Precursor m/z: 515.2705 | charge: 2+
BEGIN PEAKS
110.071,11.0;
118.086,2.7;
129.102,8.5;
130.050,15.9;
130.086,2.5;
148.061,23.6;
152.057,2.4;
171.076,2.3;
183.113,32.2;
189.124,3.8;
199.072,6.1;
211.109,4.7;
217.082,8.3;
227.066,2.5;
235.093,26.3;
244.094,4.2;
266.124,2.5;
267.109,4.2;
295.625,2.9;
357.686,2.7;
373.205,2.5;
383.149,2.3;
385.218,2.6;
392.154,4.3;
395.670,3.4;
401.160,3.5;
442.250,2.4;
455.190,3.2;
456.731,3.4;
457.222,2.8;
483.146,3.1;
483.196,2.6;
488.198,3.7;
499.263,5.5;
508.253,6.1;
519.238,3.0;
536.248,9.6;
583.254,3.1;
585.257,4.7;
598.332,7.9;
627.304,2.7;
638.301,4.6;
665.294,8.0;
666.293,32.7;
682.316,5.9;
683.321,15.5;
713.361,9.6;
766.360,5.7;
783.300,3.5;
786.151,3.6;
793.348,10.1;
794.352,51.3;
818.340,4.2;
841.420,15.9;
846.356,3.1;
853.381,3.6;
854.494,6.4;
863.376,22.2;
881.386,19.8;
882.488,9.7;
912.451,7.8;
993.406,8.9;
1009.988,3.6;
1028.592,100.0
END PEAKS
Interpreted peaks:
| m/z | ion |
|---|---|
| 841.420 | b(7) |
| 713.361 | b(6) |
| 598.332 | b(5) |
| 912.451 | b(8) |
| 499.263 | b(4) |
| 189.124 | y(2) |
| 456.731 | b(8)^2 |
| 118.086 | y(1) |
| 627.304 | y(6)-H2O |
| 385.218 | b(3) |
Possible sequences:
  KQQNVDQAV	strong
Mods: none; Monoisotopic mass: 1028.5251 Da; Precursor mass error: +1.3 ppm; Matched intensity: 10%; Cleavages seen: 6 of 8; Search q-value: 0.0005; Neutral mass: 1028.526 Da; Order not shown by the fragments: K1-Q3

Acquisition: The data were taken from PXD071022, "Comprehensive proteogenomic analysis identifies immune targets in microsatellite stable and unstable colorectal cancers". The sample analysed here came from Homo sapiens. No protease digestion was performed before the peptides were measured. Acquired on Orbitrap Ascend.